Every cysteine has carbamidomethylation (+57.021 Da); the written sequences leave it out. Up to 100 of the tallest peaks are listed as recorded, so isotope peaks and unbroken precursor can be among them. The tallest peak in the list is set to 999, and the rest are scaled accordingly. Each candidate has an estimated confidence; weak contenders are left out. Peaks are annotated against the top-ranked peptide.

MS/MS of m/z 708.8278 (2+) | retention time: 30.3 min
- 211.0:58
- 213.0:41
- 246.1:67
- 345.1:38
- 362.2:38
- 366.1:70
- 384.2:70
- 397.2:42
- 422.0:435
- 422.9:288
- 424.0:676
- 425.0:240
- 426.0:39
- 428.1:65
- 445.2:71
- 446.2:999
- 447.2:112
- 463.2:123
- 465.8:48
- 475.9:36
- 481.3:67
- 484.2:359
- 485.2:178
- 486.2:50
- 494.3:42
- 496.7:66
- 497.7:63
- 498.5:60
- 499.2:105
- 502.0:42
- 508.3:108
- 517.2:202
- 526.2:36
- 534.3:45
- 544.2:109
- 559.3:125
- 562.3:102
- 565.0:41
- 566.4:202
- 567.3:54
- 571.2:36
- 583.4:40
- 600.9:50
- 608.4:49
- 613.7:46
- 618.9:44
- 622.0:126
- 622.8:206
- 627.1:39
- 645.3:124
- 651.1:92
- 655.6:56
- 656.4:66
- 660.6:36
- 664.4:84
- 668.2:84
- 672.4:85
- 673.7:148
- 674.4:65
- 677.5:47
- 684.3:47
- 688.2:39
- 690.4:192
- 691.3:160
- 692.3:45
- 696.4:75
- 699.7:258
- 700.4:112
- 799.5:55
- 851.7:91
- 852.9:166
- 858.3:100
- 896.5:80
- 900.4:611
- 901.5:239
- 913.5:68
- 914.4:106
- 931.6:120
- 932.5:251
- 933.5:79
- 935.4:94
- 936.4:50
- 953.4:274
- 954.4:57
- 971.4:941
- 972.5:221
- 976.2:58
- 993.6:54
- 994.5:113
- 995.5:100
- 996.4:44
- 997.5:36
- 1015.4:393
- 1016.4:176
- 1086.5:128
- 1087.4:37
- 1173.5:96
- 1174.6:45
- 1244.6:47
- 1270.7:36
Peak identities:
- y4, 446.2
- y5 +I, 559.3
- y6 +D, 674.4
- y8 +PE, 900.4
- y9 +D, 1015.4
- y9 2+, 508.3
- y10 +A, 1086.5
- y11 +S, 1173.5
- y12 +A, 1244.6
- y12 2+, 622.8
- b6, 517.2
- b9 +PED, 858.3
- b10 +I, 971.4
- b13 +PSD, 1270.7
- y4-H2O, 428.1
- y6-H2O, 656.4
- b5-H2O, 384.2
- b6-H2O, 499.2
- b10-H2O, 953.4
- p-H2O 2+, 699.7
- y4 13C, 447.2
- y8 13C, 901.5
- b10-H2O 13C, 954.4
- b10 13C, 972.5
- y9 13C, 1016.4
- y10 13C, 1087.4
- y11 13C, 1174.6
Candidate sequences: {"ATASADPEDIPSDK": 0.99}
Share of listed intensity explained: 44%; Bonds covered: 9 of 13; Observed mass: 1415.641 Da

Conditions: Cleavage enzyme: trypsin. Frag. method: CID. Expect fragment mass errors of up to 0.5 m/z.